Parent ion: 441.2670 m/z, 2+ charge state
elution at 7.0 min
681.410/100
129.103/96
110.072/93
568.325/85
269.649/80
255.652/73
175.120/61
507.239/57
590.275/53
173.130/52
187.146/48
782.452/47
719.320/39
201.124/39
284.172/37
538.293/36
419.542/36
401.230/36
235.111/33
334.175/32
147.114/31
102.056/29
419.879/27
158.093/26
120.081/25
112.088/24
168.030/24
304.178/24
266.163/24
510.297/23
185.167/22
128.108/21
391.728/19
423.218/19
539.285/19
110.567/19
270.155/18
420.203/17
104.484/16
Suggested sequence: VTIGQVHK
Probability: 99%
Alternative assignments: none in contention
Modified residues: none; Mass error: +7.2 ppm; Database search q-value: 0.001; Species: Acididesulfobacillus acetoxydans
Peak assignments: y6 (681.410); y1-H2O (129.103); H immonium (110.072); y5 (568.325); a2 (173.130); y7 (782.452); b2 (201.124); y2 (284.172); y1 (147.114); y2-H2O (266.163); y7^2 (391.728)
Likely interfering peptide: RFPHEM(ox)SGGMR [z=3] - y1 (175.120); b2 (304.178); b3 (401.230); y4 (420.203); y5 (507.239); b4 (538.293)

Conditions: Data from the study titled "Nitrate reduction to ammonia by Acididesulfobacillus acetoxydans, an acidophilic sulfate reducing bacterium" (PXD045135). Derived from Acididesulfobacillus acetoxydans. Conditions of this sample: strain: DSM 29876; material: cells; medium: anoxic basal medium with glycerol and yeast extract; time: mid-exponential phase; treatment: nitrate as electron acceptor (20 mM nitrate). Proteolysis: trypsin. Instrument: Orbitrap Exploris 480 (fragmentation by HCD).